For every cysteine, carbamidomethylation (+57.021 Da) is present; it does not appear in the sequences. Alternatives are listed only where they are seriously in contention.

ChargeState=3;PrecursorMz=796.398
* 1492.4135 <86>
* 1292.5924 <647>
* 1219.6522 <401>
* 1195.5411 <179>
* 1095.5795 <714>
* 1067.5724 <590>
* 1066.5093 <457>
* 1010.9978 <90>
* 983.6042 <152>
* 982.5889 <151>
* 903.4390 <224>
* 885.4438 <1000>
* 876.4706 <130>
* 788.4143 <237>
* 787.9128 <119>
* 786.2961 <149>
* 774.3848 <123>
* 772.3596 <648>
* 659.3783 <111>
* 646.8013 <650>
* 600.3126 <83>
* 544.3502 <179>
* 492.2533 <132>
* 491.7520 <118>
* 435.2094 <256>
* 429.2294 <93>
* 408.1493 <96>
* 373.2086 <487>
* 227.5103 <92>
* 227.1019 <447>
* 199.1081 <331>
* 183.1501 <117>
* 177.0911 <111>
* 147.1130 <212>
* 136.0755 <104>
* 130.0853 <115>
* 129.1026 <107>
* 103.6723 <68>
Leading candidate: DGNLRTDIPIPEYDEDGNLLK (99%)
PTMs: none
Molecular formula: C103H163N27O38
Share of listed intensity explained: 66%
Bond coverage: 11 of 20
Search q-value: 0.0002
Taxon: Saccharomyces cerevisiae
Ions assigned:
mz,ion
147.1130,y1
544.3502,y5
659.3783,y6
788.4143,y7
903.4390,y8
1066.5093,y9
1195.5411,y10
1292.5924,y11
646.8013,y11^2+
772.3596,b7
885.4438,b8
491.7520,b9^2+
1095.5795,b10
129.1026,y1-18
130.0853,y1-17
199.1081,internal-PE-28
227.1019,internal-PE
136.0755,Imm-Y
492.2533,b9^2+ M+1

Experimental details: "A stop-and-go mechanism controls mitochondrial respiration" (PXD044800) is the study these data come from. Sample origin: Saccharomyces cerevisiae. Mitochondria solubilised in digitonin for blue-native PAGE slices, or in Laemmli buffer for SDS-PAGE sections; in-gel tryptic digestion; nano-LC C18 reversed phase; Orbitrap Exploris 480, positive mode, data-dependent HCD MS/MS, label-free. Sample details: material: mitochondria. Digested with trypsin. The measurements were made on Orbitrap Exploris 480.